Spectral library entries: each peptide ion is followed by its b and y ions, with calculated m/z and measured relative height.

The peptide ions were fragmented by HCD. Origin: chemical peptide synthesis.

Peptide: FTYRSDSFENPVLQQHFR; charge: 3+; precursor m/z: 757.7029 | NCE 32
175.119 43 y1+
249.123 5 b2+
322.187 13 y2+
328.164 2 b5++
412.187 1 b3+
459.246 16 y3+
464.262 4 y7++
512.788 39 y8++
569.809 22 y9++
587.305 21 y4+
634.331 19 y10++
707.865 9 y11++
715.363 27 y5+
751.381 33 y12++
828.448 50 y6+
852.410 44 y14++
927.516 10 y7+
1024.569 100 y8+
1138.612 17 y9+
1267.654 7 y10+
1414.723 1 y11+

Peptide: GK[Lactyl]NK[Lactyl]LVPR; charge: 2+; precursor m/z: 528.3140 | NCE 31
175.119 50 y1+
258.145 43 b2+
272.172 100 y2+
286.656 1 b4++
342.724 4 y5++
343.198 1 b5++
371.240 41 y3+
372.188 20 b3+
399.745 1 y6++
484.324 30 y4+
499.803 3 y7++
572.304 12 b4+
684.440 19 y5+
685.388 6 b5+
784.456 4 b6+
798.483 82 y6+

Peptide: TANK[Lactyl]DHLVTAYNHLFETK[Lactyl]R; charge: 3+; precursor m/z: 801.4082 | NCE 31
173.092 44 b2+
175.119 67 y1+
244.129 6 b4++
303.166 1 y4++
375.235 4 y2+
476.283 23 y3+
487.251 9 b4+
501.772 31 y7++
558.793 10 y8++
602.278 2 b5+
605.325 22 y4+
640.325 20 y9++
643.822 1 b11++
675.844 11 y10++
739.337 16 b6+
752.394 100 y5+
769.373 61 b13++
775.902 2 y12++
825.915 17 b14++
832.444 12 y13++
852.421 25 b7+
865.478 67 y6+
899.450 5 b15++
900.973 14 y14++
951.489 19 b8+
958.487 11 y15++
963.971 8 b16++
1002.537 51 y7+
1052.537 6 b9+
1114.553 2 b18++
1116.580 9 y8+
1123.574 12 b10+
1286.638 6 b11+
1400.680 41 b12+

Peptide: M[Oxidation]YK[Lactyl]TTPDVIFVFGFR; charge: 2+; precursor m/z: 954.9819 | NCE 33
175.119 8 y1+
311.106 7 b2+
322.187 1 y2+
379.209 8 y3+
511.222 51 b3+
526.277 15 y4+
598.827 1 y10++
612.270 4 b4+
625.346 7 y5+
713.317 1 b5+
772.414 15 y6+
885.498 11 y7+
984.567 25 y8+
1099.594 5 y9+
1196.646 100 y10+
1297.694 30 y11+
1398.742 54 y12+
1598.858 12 y13+
1761.921 1 y14+

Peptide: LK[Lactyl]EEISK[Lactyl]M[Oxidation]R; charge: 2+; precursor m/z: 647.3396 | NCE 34
175.119 20 y1+
314.207 57 b2+
322.154 4 y2+
443.250 20 b3+
522.270 8 y3+
560.284 1 b8++
572.293 11 b4+
590.798 8 y8++
609.302 42 y4+
685.377 1 b5+
722.387 26 y5+
851.429 42 y6+
980.472 100 y7+
1180.588 7 y8+

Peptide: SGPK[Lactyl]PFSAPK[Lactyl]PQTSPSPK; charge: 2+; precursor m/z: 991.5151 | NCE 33
147.113 3 y1+
242.114 15 b3+
244.166 12 y2+
331.198 3 y3+
428.250 14 y4+
442.230 31 b4+
515.282 12 y5+
539.282 4 b5+
569.809 4 y10++
616.330 10 y6+
686.351 5 b6+
744.389 2 y7+
770.904 5 y14++
826.420 5 b15++
841.441 92 y8+
844.420 4 b8+
918.462 1 b17++
919.488 2 y16++
1041.557 6 y9+
1138.610 91 y10+
1209.647 25 y11+
1296.679 27 y12+
1443.748 8 y13+
1540.801 100 y14+
1740.917 3 y15+

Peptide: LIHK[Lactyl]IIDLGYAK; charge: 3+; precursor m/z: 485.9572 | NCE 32
147.113 79 y1+
218.150 65 y2+
227.175 21 b2+
276.163 13 y5++
282.679 5 b4++
364.234 35 b3+
381.213 22 y3+
438.235 91 y4+
453.276 20 b7++
551.319 87 y5+
564.350 97 b4+
615.348 27 y10++
655.379 2 b11++
666.346 100 y6+
671.890 2 y11++
677.434 76 b5+
779.430 45 y7+
790.519 11 b6+
892.514 4 y8+
905.545 28 b7+
1075.651 2 b9+
1092.630 13 y9+

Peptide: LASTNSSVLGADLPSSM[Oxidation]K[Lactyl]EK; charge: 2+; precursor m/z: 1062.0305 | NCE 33
147.113 6 y1+
185.128 12 b2+
272.160 6 b3+
276.155 4 y2+
373.208 1 b4+
476.271 19 y3+
487.251 6 b5+
574.283 6 b6+
623.307 11 y4+
661.315 3 b7+
710.339 15 y5+
760.384 6 b8+
797.371 6 y6+
873.468 3 b9+
894.424 100 y7+
1007.508 35 y8+
1116.553 2 b12+
1122.535 20 y9+
1193.572 14 y10+
1229.637 2 b13+
1250.593 71 y11+
1363.677 50 y12+
1462.746 9 y13+
1549.778 7 y14+
1636.810 4 y15+
1750.853 2 y16+

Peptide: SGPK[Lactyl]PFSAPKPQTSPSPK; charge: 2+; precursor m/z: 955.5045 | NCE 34
147.113 22 y1+
242.114 26 b3+
244.166 42 y2+
428.250 14 y4+
442.230 38 b4+
734.893 59 y14++
841.441 65 y8+
1066.589 69 y10+
1137.626 17 y11+
1468.779 100 y14+

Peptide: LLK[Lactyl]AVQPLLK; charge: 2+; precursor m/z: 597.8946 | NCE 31
147.113 38 y1+
227.175 35 b2+
260.197 23 y2+
363.231 3 b6++
373.281 4 y3+
411.758 1 b7++
427.292 46 b3+
470.334 97 y4+
484.811 39 y8++
498.329 9 b4+
541.353 14 y9++
597.397 4 b5+
697.461 48 y6+
725.456 4 b6+
768.498 100 y7+
822.508 5 b7+
968.614 65 y8+
1081.698 7 y9+

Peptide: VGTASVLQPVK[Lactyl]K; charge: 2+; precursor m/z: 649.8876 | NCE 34
147.113 25 y1+
157.097 11 b2+
258.145 25 b3+
329.182 5 b4+
347.229 33 y2+
416.214 4 b5+
446.297 4 y3+
515.282 4 b6+
543.350 100 y4+
671.409 10 y5+
756.425 2 b8+
784.493 42 y6+
883.561 18 y7+
970.593 36 y8+
1041.630 15 y9+
1142.678 2 y10+
1199.699 7 y11+